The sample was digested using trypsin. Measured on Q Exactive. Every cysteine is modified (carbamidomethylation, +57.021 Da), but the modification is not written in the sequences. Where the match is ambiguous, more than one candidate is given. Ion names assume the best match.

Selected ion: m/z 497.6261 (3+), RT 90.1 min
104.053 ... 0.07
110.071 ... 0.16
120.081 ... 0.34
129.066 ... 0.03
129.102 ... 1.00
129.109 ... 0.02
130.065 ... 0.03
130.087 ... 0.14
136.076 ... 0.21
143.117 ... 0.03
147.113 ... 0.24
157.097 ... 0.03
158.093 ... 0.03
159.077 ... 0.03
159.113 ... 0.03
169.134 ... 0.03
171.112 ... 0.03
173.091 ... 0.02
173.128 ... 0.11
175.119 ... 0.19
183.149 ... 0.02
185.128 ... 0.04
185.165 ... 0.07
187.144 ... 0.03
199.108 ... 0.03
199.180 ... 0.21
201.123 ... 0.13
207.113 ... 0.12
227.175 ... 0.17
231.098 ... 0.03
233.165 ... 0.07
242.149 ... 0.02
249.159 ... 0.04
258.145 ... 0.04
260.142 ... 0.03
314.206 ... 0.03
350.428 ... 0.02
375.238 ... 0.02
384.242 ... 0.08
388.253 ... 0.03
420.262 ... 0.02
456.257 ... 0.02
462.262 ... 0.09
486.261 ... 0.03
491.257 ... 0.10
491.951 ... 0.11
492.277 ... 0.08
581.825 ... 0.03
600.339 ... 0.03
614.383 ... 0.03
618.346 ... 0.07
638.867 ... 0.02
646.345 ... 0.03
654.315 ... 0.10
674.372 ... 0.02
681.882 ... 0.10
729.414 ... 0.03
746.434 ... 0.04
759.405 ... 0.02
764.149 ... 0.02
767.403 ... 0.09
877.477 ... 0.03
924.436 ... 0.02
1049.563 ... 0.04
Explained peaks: y(1) (147.113), y(3) (388.253), y(5) (618.346), y(6) (746.434), y(7) (877.477), y(9) (1049.563), y(10)²⁺ (581.825), y(12)²⁺ (681.882), b(6) (614.383), y(1)-H2O (129.102), y(1)-NH3 (130.087), y(2)-NH3 (258.145), y(6)-NH3 (729.414), b(2)-NH3 (199.108), precursor-NH3³⁺ (491.951), internal SLL (314.206), imm M (104.053)
Possible sequences:
1. KSLLATMKTELQK - 0.99
Formula: C65H119N17O20S
Theoretical neutral mass: 1489.8538 Da
Mass error: +1.8 ppm
Share of listed intensity explained: 40%
Cleavages seen: 8 of 12
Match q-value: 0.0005
Neutral mass: 1489.856 Da